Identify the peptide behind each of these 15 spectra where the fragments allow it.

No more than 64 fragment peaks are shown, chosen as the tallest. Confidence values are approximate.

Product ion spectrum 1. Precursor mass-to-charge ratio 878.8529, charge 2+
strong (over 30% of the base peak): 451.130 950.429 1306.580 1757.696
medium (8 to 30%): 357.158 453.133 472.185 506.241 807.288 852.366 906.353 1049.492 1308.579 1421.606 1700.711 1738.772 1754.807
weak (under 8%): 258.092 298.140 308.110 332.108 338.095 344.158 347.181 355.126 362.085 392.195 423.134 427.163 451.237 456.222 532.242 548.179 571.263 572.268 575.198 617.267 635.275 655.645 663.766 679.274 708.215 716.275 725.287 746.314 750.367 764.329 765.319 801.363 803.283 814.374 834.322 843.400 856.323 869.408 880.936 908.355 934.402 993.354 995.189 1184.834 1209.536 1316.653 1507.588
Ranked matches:
* C(+119.00)LDPC(+57.02)VVSEENMNK | 85%
* something unlisted | 15%
Calculated mass: 1755.6936 Da | Taxon: Homo sapiens
Fragment ions: 1306.58 is y11, 451.13 is b3, 950.43 is y8, 807.29 is b6, 1421.61 is y12, 906.35 is b7, 357.16 is int PC(+57.02)V, 1049.49 is y9, 506.24 is y4, 472.19 is int DPC(+57.02)V, 708.22 is b5, 392.20 is y3, 635.28 is y5, 764.33 is y6, 1209.54 is y10, 308.11 is a2, 834.32 is y7-NH3, 746.31 is y6-H2O, 423.13 is a3, 617.27 is y5-H2O, 258.09 is int PC(+57.02), 548.18 is b4

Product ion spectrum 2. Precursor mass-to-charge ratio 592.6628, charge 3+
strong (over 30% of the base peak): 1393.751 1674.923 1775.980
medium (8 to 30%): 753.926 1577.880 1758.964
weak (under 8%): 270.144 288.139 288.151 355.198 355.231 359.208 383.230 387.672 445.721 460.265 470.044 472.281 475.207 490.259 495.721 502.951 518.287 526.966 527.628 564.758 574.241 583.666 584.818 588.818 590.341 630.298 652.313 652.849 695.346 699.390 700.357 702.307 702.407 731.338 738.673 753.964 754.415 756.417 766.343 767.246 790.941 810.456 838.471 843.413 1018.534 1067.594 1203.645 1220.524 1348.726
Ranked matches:
* TPALHFKS(-18.01)VGFHLPSR | 35%
* something unlisted | 65%
Fragment ions: 1775.98 is precursor, 1393.75 is y12, 1674.92 is y15, 1577.88 is y14, 753.93 is y13++, 472.28 is y4, 652.85 is b12++, 270.14 is b3, 502.95 is y13+++, 359.21 is y3, 756.42 is y6, 383.23 is b4

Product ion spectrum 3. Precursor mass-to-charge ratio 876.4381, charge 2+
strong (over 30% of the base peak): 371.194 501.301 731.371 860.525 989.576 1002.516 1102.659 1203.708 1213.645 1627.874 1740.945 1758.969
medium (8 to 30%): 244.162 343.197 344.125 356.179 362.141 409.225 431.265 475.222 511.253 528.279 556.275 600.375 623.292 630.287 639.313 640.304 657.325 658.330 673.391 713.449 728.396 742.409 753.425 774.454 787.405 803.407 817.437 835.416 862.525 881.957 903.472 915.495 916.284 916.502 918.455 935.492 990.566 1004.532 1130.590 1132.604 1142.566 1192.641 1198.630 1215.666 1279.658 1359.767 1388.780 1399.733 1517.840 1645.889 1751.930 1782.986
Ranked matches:
* MTELFQSLADLN(+0.98)NVR | 40%
* MTELFQSLADLNN(+0.98)VR | 35%
* something unlisted | 25%
The site of the modification is ambiguous.
Fragment ions for the first candidate: 1002.52 is y9, 731.37 is y6, 344.13 is b3-H2O, 362.14 is b3, 916.50 is y8 13C, 475.22 is b4, 915.50 is y8, 1130.59 is y10

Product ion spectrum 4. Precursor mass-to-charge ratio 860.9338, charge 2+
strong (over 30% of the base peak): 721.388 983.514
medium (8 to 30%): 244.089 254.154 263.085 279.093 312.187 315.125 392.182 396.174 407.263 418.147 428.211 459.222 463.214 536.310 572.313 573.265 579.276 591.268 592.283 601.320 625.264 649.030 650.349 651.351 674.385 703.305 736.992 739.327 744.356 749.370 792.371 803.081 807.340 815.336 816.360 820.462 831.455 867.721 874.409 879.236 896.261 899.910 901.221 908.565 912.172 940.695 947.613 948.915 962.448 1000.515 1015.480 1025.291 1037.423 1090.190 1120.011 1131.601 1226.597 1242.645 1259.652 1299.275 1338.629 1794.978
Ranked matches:
* ALYDQFYVANEFLK | 99%
Calculated mass: 1719.8508 Da | Taxon: Homo sapiens
Fragment ions: 983.51 is y8, 721.39 is y6, 820.46 is y7, 463.21 is b4, 407.26 is y3, 536.31 is y4, 573.27 is b5-H2O, 650.35 is y5, 591.27 is b5, 392.18 is int LYD

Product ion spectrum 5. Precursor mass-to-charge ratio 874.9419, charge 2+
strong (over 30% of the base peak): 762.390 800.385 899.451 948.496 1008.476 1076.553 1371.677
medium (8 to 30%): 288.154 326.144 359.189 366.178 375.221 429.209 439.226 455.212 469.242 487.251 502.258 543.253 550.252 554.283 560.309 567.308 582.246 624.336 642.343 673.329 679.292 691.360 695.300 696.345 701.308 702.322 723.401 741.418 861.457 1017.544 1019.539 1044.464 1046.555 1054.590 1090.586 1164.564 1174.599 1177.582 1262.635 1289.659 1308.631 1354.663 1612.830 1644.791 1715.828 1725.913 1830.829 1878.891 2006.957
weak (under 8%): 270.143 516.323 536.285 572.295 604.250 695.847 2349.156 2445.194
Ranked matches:
* SSLAQWGASVAMQAVSR | 99%
Calculated mass: 1747.8676 Da | Taxon: Homo sapiens
Fragment ions: 1076.55 is y11, 762.39 is y7, 948.50 is y9, 1019.54 is y10, 1262.64 is y12, 359.19 is b4, 487.25 is b5, 691.36 is y6, 1644.79 is y16-NH3, 861.46 is y8, 560.31 is y5, 673.33 is b6, 469.24 is b5-H2O, 288.15 is b3, 695.85 is y13++, 270.14 is b3-H2O

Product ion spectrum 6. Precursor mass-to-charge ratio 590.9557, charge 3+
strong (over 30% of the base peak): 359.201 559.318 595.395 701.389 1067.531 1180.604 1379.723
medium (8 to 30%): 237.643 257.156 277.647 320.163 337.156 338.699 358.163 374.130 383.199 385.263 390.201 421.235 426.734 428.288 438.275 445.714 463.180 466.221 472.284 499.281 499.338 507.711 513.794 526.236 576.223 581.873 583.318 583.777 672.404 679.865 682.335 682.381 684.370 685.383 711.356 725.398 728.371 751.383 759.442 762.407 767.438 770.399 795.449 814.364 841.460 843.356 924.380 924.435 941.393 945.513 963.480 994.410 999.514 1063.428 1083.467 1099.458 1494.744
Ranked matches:
* EFDPTITDASLSLPSR with a sodium ion in place of a proton (+21.982 Da); the site is not settled | 90%
Taxon: Homo sapiens
Fragment ions: 559.32 is y5, 359.20 is y3, 1494.74 is y14, 1099.46 is b10, 672.40 is y6, 941.39 is b8, 472.28 is y4, 994.41 is b9-H2O, 759.44 is y7, 945.51 is y9

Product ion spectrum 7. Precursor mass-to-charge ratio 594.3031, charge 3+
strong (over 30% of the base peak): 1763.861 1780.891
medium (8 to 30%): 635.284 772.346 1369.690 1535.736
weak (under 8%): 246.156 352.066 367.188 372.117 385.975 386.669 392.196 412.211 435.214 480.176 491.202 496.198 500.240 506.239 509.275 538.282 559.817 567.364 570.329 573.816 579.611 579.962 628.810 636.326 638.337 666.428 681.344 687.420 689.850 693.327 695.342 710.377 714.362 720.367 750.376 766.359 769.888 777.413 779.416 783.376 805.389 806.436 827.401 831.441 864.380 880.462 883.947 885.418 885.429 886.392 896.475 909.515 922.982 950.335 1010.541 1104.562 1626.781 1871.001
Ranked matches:
* (+26.02)-KQELEEILHEMEAR | 80%
* something unlisted | 20%
Fragment ions: 1780.89 is precursor, 635.28 is y5, 1535.74 is b12, 1369.69 is y11, 772.35 is y6, 246.16 is y2, 783.38 is b6, 506.24 is y4, 386.67 is y6++, 885.43 is y7, 1626.78 is y13, 628.81 is y10++, 896.48 is b7, 638.34 is b10++, 392.20 is b6++, 573.82 is b9++, 412.21 is b3, 766.36 is b6-NH3, 695.34 is b11-NH3++, 805.39 is y13-NH3++, 636.33 is b5-H2O

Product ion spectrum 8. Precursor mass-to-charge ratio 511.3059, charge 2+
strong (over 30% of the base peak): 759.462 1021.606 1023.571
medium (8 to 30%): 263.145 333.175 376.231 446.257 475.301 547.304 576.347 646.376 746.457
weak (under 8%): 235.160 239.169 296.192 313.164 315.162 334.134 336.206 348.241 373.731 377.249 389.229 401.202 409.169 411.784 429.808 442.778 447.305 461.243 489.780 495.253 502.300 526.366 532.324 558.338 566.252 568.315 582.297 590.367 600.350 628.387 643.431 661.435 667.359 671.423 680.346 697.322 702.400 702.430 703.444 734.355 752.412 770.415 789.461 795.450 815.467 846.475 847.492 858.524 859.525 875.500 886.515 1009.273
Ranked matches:
* (+26.02)-HVLVTLGEK | 85%
* something unlisted | 15%
Calculated mass: 1020.5968 Da | Taxon: Homo sapiens
Fragment ions: 759.46 is y7, 576.35 is b5, 475.30 is b4, 376.23 is b3, 746.46 is b7, 263.15 is b2, 333.18 is y3, 446.26 is y4, 547.30 is y5, 646.38 is y6, 558.34 is b5-H2O, 671.42 is b6-H2O, 875.50 is b8, 447.31 is a4, 502.30 is precursor-H2O++, 858.52 is y8, 235.16 is a2, 401.20 is int TLGE, 373.73 is b7++, 315.16 is y3-H2O, 348.24 is a3

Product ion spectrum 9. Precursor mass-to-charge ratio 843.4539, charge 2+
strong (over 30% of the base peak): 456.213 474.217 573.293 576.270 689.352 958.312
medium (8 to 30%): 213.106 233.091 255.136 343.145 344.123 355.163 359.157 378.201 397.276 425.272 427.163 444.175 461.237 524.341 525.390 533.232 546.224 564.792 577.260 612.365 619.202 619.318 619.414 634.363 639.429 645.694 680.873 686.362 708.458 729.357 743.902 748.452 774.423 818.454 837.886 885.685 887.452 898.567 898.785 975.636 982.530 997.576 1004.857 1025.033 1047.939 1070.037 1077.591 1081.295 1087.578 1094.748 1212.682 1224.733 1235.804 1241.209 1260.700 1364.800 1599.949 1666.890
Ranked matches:
* IADFELPTIIVPEQT | 90%
Calculated mass: 1684.8924 Da | Taxon: Homo sapiens
Fragment ions: 689.35 is b6, 456.21 is y4-H2O, 576.27 is b5, 573.29 is y5, 474.22 is y4, 355.16 is int PEQ, 997.58 is y9, 982.53 is b9-H2O, 887.45 is b8, 1212.68 is b11, 359.16 is y3-H2O, 686.36 is y6

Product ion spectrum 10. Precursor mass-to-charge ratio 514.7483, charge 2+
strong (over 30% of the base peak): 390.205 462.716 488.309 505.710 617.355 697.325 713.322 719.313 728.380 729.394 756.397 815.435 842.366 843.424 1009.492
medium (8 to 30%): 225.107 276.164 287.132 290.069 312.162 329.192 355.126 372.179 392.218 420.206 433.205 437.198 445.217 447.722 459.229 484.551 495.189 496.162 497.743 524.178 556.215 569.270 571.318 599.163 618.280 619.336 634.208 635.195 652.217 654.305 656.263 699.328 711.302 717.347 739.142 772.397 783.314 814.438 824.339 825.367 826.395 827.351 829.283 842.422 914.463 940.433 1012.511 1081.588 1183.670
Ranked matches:
* NADQ(-17.03)EELVK | 75%
* something unlisted | 25%
Fragment ions: 617.36 is y5, 843.42 is y7, 488.31 is y4, 728.38 is y6, 826.40 is y7-NH3, 372.18 is int EEL, 783.31 is b7, 652.22 is b6-H2O, 914.46 is y8

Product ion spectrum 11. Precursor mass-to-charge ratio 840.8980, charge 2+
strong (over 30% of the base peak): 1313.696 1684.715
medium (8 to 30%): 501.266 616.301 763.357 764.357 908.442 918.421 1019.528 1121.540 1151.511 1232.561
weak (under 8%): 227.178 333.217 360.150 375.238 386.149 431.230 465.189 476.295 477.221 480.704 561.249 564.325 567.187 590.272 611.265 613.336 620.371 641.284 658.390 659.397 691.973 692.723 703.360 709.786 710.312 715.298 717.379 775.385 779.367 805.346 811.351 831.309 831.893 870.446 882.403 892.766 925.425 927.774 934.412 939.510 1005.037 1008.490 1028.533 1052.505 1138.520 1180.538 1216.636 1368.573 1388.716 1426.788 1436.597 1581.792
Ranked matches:
* LLSSEC(+57.02)DIFDPEQK | 75%
* something unlisted | 25%
Fragment ions: 501.27 is y4, 918.42 is b8, 1151.51 is y9, 616.30 is y5, 763.36 is y6, 805.35 is b7, 1180.54 is b10, 227.18 is b2, 831.89 is precursor-H2O++, 1436.60 is y12-H2O

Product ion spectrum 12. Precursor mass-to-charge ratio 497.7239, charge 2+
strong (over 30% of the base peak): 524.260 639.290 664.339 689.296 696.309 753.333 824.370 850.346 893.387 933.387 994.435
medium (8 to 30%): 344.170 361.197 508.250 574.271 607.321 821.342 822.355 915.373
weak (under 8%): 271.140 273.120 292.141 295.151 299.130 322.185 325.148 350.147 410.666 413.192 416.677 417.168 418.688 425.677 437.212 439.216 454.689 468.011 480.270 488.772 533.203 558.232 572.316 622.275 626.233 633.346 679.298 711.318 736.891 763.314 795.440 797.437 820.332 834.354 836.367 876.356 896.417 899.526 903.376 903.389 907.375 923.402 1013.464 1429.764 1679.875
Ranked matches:
* TAS(-18.01)GGDYWR | 90%
Calculated mass: 993.4304 Da | Taxon: Homo sapiens
Fragment ions: 524.26 is y3, 893.39 is y8, 696.31 is y5, 639.29 is y4, 753.33 is y6, 994.44 is precursor, 361.20 is y2, 822.36 is y7, 344.17 is y2-NH3, 876.36 is y8-NH3, 820.33 is b8, 299.13 is b4, 271.14 is a4, 350.15 is int YW

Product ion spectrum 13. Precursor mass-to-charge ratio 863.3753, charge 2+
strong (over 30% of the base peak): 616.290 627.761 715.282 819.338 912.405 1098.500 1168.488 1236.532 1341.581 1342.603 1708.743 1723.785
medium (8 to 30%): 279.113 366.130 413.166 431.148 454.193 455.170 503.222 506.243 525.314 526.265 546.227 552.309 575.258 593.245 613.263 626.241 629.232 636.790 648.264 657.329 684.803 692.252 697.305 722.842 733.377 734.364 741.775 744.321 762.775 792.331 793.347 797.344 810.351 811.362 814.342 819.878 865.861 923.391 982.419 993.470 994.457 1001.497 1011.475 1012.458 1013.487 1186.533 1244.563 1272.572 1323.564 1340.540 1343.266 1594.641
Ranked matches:
* TNWTGHGGTVSSSSYNA | 70%
* something unlisted | 30%
Fragment ions: 1341.58 is b14-H2O, 1098.50 is b11, 715.28 is y7, 1168.49 is b12-NH3, 912.41 is b9, 811.36 is b8, 697.31 is b6, 575.26 is y12-NH3++, 636.79 is b13++, 814.34 is y8, 993.47 is b10-H2O, 793.35 is b8-H2O, 506.24 is b10++, 454.19 is y4, 994.46 is b10-NH3, 503.22 is b4, 810.35 is b16-NH3++, 1272.57 is b13, 797.34 is y8-NH3, 1011.48 is b10

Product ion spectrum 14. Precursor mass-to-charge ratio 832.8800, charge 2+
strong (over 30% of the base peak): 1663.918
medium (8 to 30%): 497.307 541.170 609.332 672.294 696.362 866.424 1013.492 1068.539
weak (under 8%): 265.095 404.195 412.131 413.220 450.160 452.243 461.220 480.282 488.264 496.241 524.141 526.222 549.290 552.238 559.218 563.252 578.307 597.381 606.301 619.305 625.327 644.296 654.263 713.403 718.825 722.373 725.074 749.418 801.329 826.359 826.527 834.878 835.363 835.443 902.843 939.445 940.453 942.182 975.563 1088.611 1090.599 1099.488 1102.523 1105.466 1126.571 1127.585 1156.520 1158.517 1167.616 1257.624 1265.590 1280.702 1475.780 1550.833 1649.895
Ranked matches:
* FHC(+57.02)NIPGLYYFAY | 75%
* something unlisted | 25%
Fragment ions: 672.29 is b5, 644.30 is a5, 940.45 is b8 13C, 939.45 is b8, 1102.52 is b9, 1265.59 is b10, 826.36 is b7, 563.25 is y4, 461.22 is b8-H2O++, 559.22 is b4

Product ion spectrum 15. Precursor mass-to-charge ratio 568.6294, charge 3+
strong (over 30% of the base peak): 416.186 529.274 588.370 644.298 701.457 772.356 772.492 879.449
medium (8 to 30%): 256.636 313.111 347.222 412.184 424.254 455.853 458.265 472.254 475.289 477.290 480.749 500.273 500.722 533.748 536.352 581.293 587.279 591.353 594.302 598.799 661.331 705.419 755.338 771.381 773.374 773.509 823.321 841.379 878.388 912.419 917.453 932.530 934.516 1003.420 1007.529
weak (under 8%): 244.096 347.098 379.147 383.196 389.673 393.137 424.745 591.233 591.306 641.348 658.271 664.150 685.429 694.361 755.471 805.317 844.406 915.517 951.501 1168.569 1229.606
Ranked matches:
* RGDSIDQC(+57.02)ALIQSIK | 99%
Calculated mass: 1702.8672 Da | Taxon: Homo sapiens
Fragment ions: 644.30 is b6, 701.46 is y6, 588.37 is y5, 416.19 is b4, 772.36 is b7, 529.27 is b5, 772.49 is y7, 475.29 is y4, 347.22 is y3, 932.53 is y8, 1003.42 is b9, 755.34 is b7-NH3, 458.27 is y4-NH3, 755.47 is y7-NH3, 1229.61 is b11

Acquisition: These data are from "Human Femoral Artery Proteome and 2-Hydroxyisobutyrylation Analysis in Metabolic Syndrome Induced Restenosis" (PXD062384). The sample originates from Homo sapiens. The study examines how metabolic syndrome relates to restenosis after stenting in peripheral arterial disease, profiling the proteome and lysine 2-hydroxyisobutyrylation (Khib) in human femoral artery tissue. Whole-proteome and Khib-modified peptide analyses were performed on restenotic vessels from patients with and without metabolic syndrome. Digestion: trypsin. Data acquired on timsTOF Pro. Note that fragments of known charge are reported as if singly charged.